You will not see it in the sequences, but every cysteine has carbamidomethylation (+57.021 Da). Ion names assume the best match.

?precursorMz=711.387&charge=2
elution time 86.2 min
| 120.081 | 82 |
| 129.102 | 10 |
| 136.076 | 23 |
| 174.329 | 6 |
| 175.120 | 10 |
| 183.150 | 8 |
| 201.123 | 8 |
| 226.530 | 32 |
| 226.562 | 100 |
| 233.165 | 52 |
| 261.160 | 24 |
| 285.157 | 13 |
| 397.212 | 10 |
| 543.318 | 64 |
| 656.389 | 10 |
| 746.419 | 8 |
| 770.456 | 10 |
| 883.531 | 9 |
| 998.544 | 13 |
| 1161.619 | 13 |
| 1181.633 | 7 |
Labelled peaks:
120.081 → Imm-F
129.102 → y1-H2O
136.076 → Imm-Y
233.165 → a2
261.160 → b2
397.212 → internal-PIAD
543.318 → y5
656.389 → y6
883.531 → y8
998.544 → y9
1161.619 → y10
Suggested sequence: FIYDLNIPIADK
Estimated confidence: 45%
Other possibilities: FLYDLNIPIADK (confidence 45%)

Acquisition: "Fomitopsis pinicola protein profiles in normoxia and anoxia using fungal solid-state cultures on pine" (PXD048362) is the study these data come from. Taxon: Fomitopsis pinicola. Cleaved with trypsin. For these measurements the instrument was Orbitrap Exploris 480.